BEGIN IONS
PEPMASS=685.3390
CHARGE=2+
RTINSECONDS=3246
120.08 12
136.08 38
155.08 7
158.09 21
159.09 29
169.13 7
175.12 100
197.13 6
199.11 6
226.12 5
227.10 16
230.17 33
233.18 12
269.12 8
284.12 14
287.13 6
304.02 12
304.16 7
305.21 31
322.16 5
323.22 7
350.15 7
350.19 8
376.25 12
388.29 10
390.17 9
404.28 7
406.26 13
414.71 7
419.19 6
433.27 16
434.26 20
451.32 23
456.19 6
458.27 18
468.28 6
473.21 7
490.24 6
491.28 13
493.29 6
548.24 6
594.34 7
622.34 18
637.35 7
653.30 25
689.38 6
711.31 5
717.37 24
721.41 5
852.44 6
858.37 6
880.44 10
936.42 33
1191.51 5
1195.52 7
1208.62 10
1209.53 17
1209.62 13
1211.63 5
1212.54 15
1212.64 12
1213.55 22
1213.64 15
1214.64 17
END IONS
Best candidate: (tmtpro)-EGPEYWER
Certainty: 0.99
Explained intensity: 47%; Bonds covered: 6 of 7; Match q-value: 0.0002; Measured neutral mass: 1368.663 Da
Annotated peaks:
* 175.12 = y1
* 304.16 = y2
* 490.24 = y3
* 653.30 = y4
* 936.42 = y7
* 434.26 = b1
* 491.28 = b2
* 717.37 = b4
* 880.44 = b5
* 158.09 = y1-NH3
* 287.13 = y2-NH3
* 473.21 = y3-NH3
* 406.26 = a1
* 689.38 = a4
* 852.44 = a5
* 284.12 = internal-GPE
* 390.17 = internal-PEY
* 136.08 = imm. Y
* 159.09 = imm. W
* 305.21 = cleaved tag

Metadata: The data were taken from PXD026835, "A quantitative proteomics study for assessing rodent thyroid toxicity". Origin (species): Rattus norvegicus. Sample details: strain: Wistar (RjHan:WI), male; material: liver; fraction: 2. Enzymatic digestion was performed using trypsin. MS/MS on Q Exactive HF, fragmentation by HCD.